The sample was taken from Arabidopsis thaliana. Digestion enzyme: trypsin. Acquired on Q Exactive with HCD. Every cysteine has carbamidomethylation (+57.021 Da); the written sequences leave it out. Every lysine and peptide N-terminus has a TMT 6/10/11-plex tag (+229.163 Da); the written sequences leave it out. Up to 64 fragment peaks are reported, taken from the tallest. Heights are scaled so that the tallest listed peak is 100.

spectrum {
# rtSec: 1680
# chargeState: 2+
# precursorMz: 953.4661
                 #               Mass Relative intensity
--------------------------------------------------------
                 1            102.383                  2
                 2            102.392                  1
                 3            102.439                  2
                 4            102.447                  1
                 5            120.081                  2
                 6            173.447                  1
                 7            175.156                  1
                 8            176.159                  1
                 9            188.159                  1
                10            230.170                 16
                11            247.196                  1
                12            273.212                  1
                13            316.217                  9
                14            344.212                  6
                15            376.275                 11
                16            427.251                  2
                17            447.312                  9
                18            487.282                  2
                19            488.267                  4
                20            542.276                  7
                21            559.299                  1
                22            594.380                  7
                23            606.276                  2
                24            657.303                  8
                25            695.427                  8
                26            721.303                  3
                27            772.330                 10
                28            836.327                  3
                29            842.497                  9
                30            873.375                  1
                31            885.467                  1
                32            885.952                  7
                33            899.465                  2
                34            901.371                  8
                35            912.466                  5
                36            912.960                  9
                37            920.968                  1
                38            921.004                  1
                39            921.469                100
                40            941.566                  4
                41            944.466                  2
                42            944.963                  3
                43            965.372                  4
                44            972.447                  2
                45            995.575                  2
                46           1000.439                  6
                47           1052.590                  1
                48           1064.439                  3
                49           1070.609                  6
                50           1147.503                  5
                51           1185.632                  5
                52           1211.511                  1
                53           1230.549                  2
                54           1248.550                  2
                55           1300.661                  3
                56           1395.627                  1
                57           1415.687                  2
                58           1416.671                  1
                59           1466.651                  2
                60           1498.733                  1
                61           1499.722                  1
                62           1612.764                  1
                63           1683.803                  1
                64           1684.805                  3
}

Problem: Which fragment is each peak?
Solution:
y1 +K 376.275
y2 +A 447.312
y3 +F 594.380
y4 +T 695.427
y5 +F 842.497
y6 +V 941.566
y7 +E 1070.609
y8 +D 1185.632
y9 +D 1300.661
y10 +D 1415.687
b1 +N 344.212
b3 +M[Oxidation]D 606.276
b4 +D 721.303
b5 +D 836.327
b6 +E 965.372
b7 +V 1064.439
b8 +F 1211.511
y7-H2O 1052.590
y11-CH4SO 1498.733
b2-CH4SO 427.251
b3-CH4SO 542.276
b4-CH4SO 657.303
b5-CH4SO 772.330
b6-CH4SO 901.371
b7-CH4SO 1000.439
b8-CH4SO 1147.503
b9-CH4SO 1248.550
b10-CH4SO 1395.627
a1 316.217
precursor-CH4SO 2+ 921.469
precursor-H2O 2+ 944.466
precursor-NH3 2+ 944.963
imm. F 120.081
intact tag 230.170

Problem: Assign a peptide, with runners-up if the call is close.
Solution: NM[Oxidation]DDDEVFTFAK
Estimated probability: 99%
Other possibilities: none